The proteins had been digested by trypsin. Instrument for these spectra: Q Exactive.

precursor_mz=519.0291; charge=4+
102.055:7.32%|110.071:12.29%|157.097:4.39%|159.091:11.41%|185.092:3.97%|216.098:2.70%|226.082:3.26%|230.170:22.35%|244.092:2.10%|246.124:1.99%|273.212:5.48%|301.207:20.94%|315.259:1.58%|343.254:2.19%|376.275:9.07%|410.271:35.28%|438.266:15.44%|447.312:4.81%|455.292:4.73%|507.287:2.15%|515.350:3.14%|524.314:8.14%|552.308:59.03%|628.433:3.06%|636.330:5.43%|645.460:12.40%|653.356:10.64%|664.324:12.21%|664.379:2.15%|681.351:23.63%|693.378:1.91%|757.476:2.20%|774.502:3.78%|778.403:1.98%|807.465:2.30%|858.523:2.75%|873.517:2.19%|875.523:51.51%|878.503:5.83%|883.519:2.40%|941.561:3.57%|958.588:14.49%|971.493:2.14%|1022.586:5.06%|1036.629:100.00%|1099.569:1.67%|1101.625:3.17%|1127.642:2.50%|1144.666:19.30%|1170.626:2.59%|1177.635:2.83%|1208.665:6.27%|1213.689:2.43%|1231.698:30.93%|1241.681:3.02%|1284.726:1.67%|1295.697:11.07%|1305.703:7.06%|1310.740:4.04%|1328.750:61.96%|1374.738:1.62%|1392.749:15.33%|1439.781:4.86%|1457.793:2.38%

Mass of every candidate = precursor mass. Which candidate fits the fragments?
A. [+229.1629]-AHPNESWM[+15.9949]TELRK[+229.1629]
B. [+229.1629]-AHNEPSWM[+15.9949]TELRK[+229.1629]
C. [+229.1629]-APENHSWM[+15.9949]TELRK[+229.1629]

B ([+229.1629]-AHNEPSWM[+15.9949]TELRK[+229.1629]). Count the b and y ions that match: 9 for A, 12 for B and 8 for C.

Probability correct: 99%
Explained peaks: immonium E 102.055, immonium H 110.071, internal PS-28 157.097, immonium W 159.091, internal PS 185.092, internal NE-28 216.098, internal NE-18 226.082, tag ion 230.170, internal NE 244.092, a1 273.212, b1 301.207, y1 376.275, a2 410.271, b2 438.266, y2-17 515.350, a3 524.314, b3 552.308, y3-17 628.433, y3 645.460, a4 653.356, b4-17 664.324, b4 681.351, y4-17 757.476, y4 774.502, b5 778.403, y5-17 858.523, y6-64 958.588, y6 1022.586, y7-64 1144.666, y7 1208.665, y8-64 1231.698, y8 1295.697, y9-64 1328.750, y9-18 1374.738, y9 1392.749, y10-64 1457.793